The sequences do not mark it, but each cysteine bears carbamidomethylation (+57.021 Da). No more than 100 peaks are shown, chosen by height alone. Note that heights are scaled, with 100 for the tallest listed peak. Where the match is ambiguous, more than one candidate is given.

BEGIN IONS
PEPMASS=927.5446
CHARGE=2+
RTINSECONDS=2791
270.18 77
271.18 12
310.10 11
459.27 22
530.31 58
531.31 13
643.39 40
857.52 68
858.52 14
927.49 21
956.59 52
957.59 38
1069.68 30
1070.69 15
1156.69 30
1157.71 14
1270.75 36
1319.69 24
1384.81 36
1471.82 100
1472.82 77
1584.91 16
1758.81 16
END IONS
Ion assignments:
270.18 b3
271.18 b3 13C
459.27 y4
530.31 y5
531.31 y5 13C
643.39 y6
857.52 y8
858.52 y8 13C
956.59 y9
957.59 y9 13C
1069.68 y10
1270.75 y12
1471.82 y14
1472.82 y14 13C
1584.91 y15
Peptide: GVLISNNSIVTLIAGVQR (confidence 99%)
Formula: C81H144N24O25 | Theoretical neutral mass: 1853.0734 Da | Intensity explained: 80% | Bonds covered: 9 of 17 | Residues whose order the peaks leave open: G1-L3, S5-N6, N7-S8, T11-L12, G15-R18

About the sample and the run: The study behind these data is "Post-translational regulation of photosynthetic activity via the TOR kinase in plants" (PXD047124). Species of origin: Nicotiana benthamiana. Conditions of this sample: material: leaf; treatment: biotin labelling; extract: streptavidin enrichment of biotinylated proteins. The protein sample was treated with trypsin for digestion. Recorded with HCD fragmentation (instrument: Q Exactive).